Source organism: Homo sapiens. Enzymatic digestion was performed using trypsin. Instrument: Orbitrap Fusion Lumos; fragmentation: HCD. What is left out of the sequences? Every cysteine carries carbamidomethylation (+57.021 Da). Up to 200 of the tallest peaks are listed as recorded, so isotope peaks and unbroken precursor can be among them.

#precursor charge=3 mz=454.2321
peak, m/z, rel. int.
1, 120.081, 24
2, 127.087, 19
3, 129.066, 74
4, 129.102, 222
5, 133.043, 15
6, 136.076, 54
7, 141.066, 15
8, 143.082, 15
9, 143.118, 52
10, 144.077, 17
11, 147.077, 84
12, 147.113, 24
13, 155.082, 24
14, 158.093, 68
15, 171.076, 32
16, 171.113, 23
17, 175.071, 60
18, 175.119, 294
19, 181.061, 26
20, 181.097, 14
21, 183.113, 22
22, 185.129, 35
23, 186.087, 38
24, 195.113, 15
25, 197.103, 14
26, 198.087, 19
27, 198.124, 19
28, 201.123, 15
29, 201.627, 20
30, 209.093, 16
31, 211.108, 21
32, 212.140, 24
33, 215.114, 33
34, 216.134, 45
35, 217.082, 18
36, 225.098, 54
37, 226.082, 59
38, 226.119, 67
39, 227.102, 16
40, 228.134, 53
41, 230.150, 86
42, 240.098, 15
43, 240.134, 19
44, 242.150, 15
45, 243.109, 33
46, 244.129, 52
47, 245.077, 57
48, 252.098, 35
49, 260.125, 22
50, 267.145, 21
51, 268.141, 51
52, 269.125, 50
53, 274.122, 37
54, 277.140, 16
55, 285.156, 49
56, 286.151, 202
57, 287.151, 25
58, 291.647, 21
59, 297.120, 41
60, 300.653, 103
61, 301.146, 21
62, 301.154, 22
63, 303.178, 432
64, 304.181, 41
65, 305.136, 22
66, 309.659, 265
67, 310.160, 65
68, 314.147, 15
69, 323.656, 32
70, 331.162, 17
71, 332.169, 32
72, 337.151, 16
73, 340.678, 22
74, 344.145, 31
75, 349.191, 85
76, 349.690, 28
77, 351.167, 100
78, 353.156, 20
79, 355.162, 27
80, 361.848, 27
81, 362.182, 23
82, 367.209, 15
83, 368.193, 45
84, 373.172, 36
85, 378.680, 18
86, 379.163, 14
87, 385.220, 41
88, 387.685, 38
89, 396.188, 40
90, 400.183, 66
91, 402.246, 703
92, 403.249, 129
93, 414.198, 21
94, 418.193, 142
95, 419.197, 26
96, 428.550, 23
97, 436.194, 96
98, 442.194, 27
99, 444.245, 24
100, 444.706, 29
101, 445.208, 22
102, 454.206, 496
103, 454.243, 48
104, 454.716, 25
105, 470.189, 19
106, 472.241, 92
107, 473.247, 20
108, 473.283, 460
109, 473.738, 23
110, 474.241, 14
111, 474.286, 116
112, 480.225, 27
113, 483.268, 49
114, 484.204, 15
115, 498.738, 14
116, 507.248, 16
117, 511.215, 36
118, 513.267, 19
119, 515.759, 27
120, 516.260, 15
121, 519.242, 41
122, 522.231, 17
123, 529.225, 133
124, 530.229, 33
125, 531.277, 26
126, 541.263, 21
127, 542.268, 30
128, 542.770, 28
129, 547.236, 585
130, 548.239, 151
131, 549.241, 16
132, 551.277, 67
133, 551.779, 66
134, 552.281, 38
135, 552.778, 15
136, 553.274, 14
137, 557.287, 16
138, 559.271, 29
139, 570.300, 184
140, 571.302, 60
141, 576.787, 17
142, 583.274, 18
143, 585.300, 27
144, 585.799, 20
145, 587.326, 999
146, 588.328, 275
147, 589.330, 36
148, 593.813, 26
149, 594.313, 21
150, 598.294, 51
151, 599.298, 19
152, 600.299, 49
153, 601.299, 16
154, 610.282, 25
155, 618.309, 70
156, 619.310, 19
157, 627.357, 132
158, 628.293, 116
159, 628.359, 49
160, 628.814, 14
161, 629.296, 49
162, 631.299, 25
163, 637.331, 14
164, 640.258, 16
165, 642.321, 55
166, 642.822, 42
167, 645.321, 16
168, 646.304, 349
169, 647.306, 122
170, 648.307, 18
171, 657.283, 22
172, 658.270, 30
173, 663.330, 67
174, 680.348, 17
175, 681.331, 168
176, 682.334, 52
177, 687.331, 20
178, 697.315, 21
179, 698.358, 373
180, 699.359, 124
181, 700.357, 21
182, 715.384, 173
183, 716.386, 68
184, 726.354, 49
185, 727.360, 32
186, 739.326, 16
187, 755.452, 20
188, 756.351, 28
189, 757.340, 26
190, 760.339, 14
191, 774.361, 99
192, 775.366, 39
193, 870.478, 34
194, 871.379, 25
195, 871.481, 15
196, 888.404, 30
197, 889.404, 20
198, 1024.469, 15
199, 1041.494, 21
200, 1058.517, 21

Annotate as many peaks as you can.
{"175.119": "y1 +R", "303.178": "y2 +Q", "402.246": "y3 +V", "201.627": "y3 2+", "473.283": "y4 +A", "587.326": "y5 +N", "715.384": "y6 +Q", "593.813": "y10 2+", "637.331": "y11 2+ +S", "175.071": "b2 +SS", "418.193": "b4 +KD", "547.236": "b5 +E", "274.122": "b5 2+", "646.304": "b6 +V", "323.656": "b6 2+", "774.361": "b7 +Q", "387.685": "b7 2+", "888.404": "b8 +N", "444.706": "b8 2+", "480.225": "b9 2+ +A", "1058.517": "b10 +V", "158.093": "y1-NH3", "286.151": "y2-NH3", "385.220": "y3-NH3", "570.300": "y5-NH3", "698.358": "y6-NH3", "585.300": "y10-NH3 2+", "628.814": "y11-NH3 2+", "285.156": "b3-H2O", "143.082": "b3-H2O 2+", "400.183": "b4-H2O", "529.225": "b5-H2O", "628.293": "b6-H2O", "756.351": "b7-H2O", "757.340": "b7-NH3", "378.680": "b7-H2O 2+", "871.379": "b8-NH3", "436.194": "b8-NH3 2+", "1041.494": "b10-NH3", "147.077": "a2", "519.242": "a5", "618.309": "a6", "143.118": "AV-CO internal", "171.113": "AV internal", "186.087": "NA internal", "198.124": "SK-H2O internal", "215.114": "QN-CO internal", "216.134": "SK internal", "217.082": "DE-CO internal", "228.134": "VQ internal", "243.109": "QN internal", "244.129": "KD internal", "245.077": "DE internal", "314.147": "QNA internal", "331.162": "SKD internal", "344.145": "DEV internal", "355.162": "KDE-H2O internal", "373.172": "KDE internal", "472.241": "KDEV internal", "287.151": "y2-NH3 isotope", "304.181": "y2 isotope", "403.249": "y3 isotope", "419.197": "b4 isotope", "445.208": "b8 2+ isotope", "473.247": "KDEV internal isotope", "474.286": "y4 isotope", "530.229": "b5-H2O isotope", "548.239": "b5 isotope", "549.241": "b5 2nd isotope", "571.302": "y5-NH3 isotope", "585.799": "y10-NH3 2+ isotope", "588.328": "y5 isotope", "589.330": "y5 2nd isotope", "594.313": "y10 2+ isotope", "619.310": "a6 isotope", "629.296": "b6-H2O isotope", "647.306": "b6 isotope", "648.307": "b6 2nd isotope", "699.359": "y6-NH3 isotope", "700.357": "y6-NH3 2nd isotope", "716.386": "y6 isotope", "775.366": "b7 isotope", "889.404": "b8 isotope"}

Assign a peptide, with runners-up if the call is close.
SSKDEVQNAVQR
Estimated probability: 0.99

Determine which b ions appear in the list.
b2, b4, b5, b6, b7, b8, b9 and b10.

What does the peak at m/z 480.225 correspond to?
Assignment for m/z 480.225: b9 2+, i.e. the first 9 residues (SSKDEVQNA), charge 2+.

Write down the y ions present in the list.
y1, y2, y3, y4, y5, y6, y10 and y11.

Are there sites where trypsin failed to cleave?
Cleavage was missed after K3, for a total of 1.